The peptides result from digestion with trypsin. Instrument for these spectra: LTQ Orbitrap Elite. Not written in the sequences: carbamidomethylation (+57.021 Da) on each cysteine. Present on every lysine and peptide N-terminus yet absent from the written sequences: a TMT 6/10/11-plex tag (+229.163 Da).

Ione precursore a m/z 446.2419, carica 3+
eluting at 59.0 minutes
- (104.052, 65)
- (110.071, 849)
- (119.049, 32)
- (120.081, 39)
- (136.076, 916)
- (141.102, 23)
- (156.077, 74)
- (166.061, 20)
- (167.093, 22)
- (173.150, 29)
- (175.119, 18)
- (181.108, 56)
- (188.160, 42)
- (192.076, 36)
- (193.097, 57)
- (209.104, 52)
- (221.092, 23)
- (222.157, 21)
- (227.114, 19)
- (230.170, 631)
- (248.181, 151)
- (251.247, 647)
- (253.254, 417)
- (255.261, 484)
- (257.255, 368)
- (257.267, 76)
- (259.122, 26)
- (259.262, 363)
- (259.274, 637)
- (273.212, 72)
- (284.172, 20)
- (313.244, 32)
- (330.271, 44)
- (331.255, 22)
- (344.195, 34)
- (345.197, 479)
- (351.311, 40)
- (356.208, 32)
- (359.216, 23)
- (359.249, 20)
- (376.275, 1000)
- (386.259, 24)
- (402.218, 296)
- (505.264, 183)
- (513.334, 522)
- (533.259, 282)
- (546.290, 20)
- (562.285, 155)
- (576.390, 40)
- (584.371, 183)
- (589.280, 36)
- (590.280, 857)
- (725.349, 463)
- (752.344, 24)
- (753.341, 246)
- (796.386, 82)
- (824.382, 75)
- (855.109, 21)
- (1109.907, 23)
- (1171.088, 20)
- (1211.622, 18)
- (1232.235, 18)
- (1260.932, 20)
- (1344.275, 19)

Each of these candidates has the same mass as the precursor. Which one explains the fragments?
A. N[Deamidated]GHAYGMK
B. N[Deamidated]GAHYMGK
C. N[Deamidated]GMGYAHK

Candidate C, N[Deamidated]GMGYAHK.

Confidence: almost certain, 99%
Interpreted peaks:
104.052 Imm-M
110.071 Imm-H
136.076 Imm-Y
181.108 internal AH-CO
193.097 internal GY-CO
209.104 internal AH
221.092 internal GY
230.170 tag ion
284.172 y3-NH3^2
345.197 b1
359.249 y1-NH3
376.275 y1
402.218 b2
505.264 a3
513.334 y2
533.259 b3
562.285 a4
584.371 y3
590.280 b4
725.349 a5
753.341 b5
796.386 a6
824.382 b6